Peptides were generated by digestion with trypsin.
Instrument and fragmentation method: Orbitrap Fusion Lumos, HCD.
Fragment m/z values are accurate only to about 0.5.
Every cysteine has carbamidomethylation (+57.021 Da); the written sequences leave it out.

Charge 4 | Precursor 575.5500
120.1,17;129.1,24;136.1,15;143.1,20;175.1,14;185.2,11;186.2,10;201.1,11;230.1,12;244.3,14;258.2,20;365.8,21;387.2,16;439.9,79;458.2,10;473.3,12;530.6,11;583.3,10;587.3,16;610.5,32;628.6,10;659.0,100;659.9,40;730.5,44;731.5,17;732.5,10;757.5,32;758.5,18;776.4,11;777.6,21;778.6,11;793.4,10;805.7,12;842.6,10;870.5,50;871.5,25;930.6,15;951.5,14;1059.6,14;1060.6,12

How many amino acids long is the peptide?
It contains 20 residues.

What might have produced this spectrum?
GKLSELEIIPCEAEPCGLKR (confidence 99%)

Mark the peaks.
y11^2 659.0; y11^3 439.9; b8 870.5; y6 730.5; b7 757.5; y10^2 610.5; b8 M+1 871.5; y6^2 365.8; b5^2 258.2; b7 M+1 758.5; y6 M+1 731.5; y8 930.6; y1 175.1; y9 1059.6; y9 M+1 1060.6; y4 473.3; y9^2 530.6; b6 628.6; a8 or y7-NH3 842.6

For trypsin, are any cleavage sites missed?
The peptide has 2, after K2 and K19.

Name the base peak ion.
The peak at m/z 659.0 comes from y11^2, that is, the last 11 residues (PCEAEPCGLKR), charge 2+.